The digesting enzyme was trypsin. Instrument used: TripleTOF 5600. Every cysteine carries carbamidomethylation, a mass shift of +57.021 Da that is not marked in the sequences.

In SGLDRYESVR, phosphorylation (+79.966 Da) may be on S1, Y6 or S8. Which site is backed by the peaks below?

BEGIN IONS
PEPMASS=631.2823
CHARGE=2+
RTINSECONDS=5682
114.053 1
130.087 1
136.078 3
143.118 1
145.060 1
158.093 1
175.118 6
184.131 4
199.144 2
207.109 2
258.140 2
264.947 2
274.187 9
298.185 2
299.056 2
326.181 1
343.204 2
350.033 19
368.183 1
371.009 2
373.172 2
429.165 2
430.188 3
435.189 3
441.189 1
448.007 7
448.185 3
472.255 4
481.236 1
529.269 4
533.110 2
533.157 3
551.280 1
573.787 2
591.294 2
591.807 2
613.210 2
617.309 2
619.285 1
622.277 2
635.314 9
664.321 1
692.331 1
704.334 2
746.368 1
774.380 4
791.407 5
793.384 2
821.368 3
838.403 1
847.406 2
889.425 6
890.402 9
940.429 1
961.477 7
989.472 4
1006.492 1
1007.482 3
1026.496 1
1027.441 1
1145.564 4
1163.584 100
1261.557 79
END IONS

The residue carrying it is S8: SGLDRYES[+79.9663]VR. Putting the modification on S8 matches y3 at 441.189, b6 at 692.331 and b7 at 821.368; putting it on Y6 does not. For b4 at 373.172, b5 at 529.269 and b7 at 821.368, S8 gives a match and placement on S1 gives none.

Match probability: 99%
Annotation:
| m/z | ion |
|---|---|
| 136.08 | immonium Y |
| 145.06 | b2 |
| 158.09 | y1-NH3 |
| 175.12 | y1 |
| 258.14 | b3 |
| 274.19 | y2 |
| 343.20 | y3-H3PO4 |
| 373.17 | b4 |
| 441.19 | y3 |
| 472.26 | y4-H3PO4 |
| 529.27 | b5 |
| 622.28 | precursor-H2O++ |
| 635.31 | y5-H3PO4 |
| 692.33 | b6 |
| 791.41 | y6-H3PO4 |
| 793.38 | a7 |
| 821.37 | b7 |
| 890.40 | b8-H3PO4 |
| 989.47 | b9-H3PO4 |
| 1261.56 | precursor |